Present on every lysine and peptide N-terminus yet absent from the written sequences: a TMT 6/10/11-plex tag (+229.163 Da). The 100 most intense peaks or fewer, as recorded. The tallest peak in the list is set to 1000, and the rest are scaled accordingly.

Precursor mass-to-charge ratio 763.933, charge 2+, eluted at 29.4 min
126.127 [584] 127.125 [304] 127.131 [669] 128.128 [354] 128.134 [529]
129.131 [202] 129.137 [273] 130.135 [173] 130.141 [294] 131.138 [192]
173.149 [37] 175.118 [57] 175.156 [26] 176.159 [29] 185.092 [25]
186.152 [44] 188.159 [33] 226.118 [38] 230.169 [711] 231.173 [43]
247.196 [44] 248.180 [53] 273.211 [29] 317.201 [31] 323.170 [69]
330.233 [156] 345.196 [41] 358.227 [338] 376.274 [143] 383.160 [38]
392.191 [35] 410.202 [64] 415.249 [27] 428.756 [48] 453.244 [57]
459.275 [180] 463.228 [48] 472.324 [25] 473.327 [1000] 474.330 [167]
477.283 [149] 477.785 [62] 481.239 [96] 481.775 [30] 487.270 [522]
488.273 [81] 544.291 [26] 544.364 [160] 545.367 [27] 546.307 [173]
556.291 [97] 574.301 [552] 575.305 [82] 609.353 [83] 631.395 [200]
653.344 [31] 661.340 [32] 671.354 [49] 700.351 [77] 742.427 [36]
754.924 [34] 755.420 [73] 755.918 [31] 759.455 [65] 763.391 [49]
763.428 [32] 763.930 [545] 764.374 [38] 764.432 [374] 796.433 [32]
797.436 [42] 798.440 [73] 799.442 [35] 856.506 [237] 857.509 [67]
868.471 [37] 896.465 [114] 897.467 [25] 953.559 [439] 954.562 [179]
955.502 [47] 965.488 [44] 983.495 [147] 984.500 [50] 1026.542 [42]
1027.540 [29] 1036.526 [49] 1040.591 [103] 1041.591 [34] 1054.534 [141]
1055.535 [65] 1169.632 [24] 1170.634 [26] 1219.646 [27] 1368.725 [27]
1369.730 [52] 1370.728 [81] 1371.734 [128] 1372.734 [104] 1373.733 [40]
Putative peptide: QESPPQSAPK (99%)
Elemental formula: C61[13C]8H113N15[15N]2O21; Intensity explained: 88%; Bond coverage: 9 of 9; Source protein: Transcription factor BTF3 (uncNacbeta, Q9VPR2); Organism: Drosophila melanogaster; Order not fixed by the main ion series: none
Peaks accounted for:
- 126.127: reporter ion
- 127.125: reporter ion
- 127.131: reporter ion
- 128.128: reporter ion
- 128.134: reporter ion
- 129.131: reporter ion
- 129.137: reporter ion
- 130.135: reporter ion
- 130.141: reporter ion
- 131.138: reporter ion
- 185.092: SP internal
- 226.118: PQ internal
- 230.169: tag ion
- 231.173: tag ion isotope
- 323.170: PPQ internal
- 330.233: a1
- 358.227: b1
- 376.274: y1
- 410.202: SPPQ internal
- 428.756: y6 2+
- 459.275: a2
- 473.327: y2
- 474.330: y2 isotope
- 477.283: y7 2+
- 477.785: y7 2+ isotope
- 481.239: PPQSA internal
- 487.270: b2
- 488.273: b2 isotope
- 544.364: y3
- 545.367: y3 isotope
- 546.307: a3
- 556.291: b3-H2O
- 574.301: b3
- 575.305: b3 isotope
- 631.395: y4
- 653.344: b4-H2O
- 671.354: b4
- 742.427: y5-NH3
- 754.924: precursor-H2O 2+
- 755.420: precursor-NH3 2+
- 755.918: precursor-NH3 2+ isotope
- 759.455: y5
- 763.930: precursor 2+
- 764.432: precursor 2+ isotope
- 856.506: y6
- 857.509: y6 isotope
- 868.471: a6
- 896.465: b6
- 897.467: b6 isotope
- 953.559: y7
- 954.562: y7 isotope
- 955.502: a7
- 965.488: b7-H2O
- 983.495: b7
- 984.500: b7 isotope
- 1026.542: a8
- 1027.540: a8 isotope
- 1036.526: b8-H2O
- 1040.591: y8
- 1041.591: y8 isotope
- 1054.534: b8
- 1055.535: b8 isotope
- 1169.632: y9
- 1170.634: y9 isotope

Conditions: In terms of species, the sample is from Drosophila melanogaster. Thoraces (50 per sample) homogenised in 8 M urea, LysC/trypsin digestion, TMT 10-plex labelling, pooled, basic pH reverse-phase fractionation, acidic pH C18 nanoLC-MS/MS on Orbitrap Fusion, data-dependent HCD. Experimental condition: run type: fraction series; strain: w1118; material: thorax (skeletal muscle), male; mixed conditions: age 1 week and 8 weeks; fraction: 5. Proteins were subjected to digestion with trypsin. The fragmentation method was HCD, and the measurements were made on Orbitrap Fusion.